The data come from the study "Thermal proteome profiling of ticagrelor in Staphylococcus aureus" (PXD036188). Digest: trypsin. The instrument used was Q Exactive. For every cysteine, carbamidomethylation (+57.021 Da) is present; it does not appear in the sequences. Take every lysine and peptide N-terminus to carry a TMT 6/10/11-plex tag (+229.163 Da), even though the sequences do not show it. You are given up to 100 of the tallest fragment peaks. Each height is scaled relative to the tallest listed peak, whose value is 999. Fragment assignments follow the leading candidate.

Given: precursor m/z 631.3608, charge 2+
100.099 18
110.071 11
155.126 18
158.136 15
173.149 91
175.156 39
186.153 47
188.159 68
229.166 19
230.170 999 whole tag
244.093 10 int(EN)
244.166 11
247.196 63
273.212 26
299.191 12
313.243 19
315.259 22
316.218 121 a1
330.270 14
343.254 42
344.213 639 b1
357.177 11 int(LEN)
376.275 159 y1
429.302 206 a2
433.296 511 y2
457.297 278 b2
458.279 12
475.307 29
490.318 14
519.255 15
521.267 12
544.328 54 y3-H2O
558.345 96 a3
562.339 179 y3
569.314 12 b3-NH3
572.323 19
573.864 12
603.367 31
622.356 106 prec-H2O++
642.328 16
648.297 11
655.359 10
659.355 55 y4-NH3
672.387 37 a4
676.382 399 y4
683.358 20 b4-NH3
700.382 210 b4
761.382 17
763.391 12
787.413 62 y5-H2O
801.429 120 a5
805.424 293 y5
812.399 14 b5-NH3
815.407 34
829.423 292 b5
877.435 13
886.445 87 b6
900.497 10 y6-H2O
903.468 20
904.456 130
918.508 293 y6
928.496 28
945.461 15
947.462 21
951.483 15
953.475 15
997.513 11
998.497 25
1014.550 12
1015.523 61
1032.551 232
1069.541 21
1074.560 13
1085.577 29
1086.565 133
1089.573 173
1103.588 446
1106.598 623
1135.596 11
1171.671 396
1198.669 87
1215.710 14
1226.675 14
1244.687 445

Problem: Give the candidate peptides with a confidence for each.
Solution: NLENEGK - confident, 99%

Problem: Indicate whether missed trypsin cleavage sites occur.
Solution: No site was missed.

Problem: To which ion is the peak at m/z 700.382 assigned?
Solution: The peak at m/z 700.382 belongs to b4, i.e. the first 4 residues (NLEN), charge 1+.

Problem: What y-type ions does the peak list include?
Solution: y1, y2, y3, y4, y5 and y6.